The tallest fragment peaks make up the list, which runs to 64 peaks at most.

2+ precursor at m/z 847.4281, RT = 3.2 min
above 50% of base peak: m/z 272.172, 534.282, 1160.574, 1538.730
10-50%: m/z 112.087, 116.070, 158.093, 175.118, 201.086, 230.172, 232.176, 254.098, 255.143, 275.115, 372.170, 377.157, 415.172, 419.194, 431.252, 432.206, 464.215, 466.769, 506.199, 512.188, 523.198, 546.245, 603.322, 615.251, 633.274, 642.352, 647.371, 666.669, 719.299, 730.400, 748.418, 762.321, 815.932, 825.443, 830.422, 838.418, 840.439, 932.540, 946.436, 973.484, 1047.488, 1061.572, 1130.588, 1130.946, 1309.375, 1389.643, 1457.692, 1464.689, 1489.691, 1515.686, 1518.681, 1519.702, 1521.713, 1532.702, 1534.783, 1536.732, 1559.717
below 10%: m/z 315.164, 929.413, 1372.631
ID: (tmtpro)-NDLTIAESNC(cam)PR
Confidence in the match: 99%
PTMs: a TMTpro tag on the N-terminus and carbamidomethylation on C10 | Chemical formula: C63[13C]7H117N19[15N]2O25S | Intensity explained: 47% | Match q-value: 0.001 | Protein: Collagen alpha-3(VI) chain (COL6A3, P12111) | Location: 2430-2441 | Neutral mass: 1692.842 Da
Assigned peaks:
ion	m/z
y1	175.118
y2	272.172
y3	432.206
y4	546.245
y5	633.274
y6	762.321
y8	946.436
y9	1047.488
y10	1160.574
b2	534.282
b3	647.371
b4	748.418
b6	932.540
b7	1061.572
y1-NH3	158.093
y2-NH3	255.143
y3-NH3	415.172
y8-NH3	929.413
b4-H2O	730.400
b8-H2O	1130.588
parent-H2O++	838.418
AE internal	201.086
immonium R-NH3	112.087

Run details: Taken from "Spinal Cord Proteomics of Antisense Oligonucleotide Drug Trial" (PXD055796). Organism: Homo sapiens. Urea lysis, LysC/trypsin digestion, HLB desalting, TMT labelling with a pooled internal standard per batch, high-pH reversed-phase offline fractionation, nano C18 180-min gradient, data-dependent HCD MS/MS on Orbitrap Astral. Sample conditions: run type: fraction series; material: spinal cord tissue; extract: high-pH reversed-phase peptide fraction; fraction: 49. Proteins were subjected to digestion with trypsin. Instrument: Orbitrap Astral, HCD.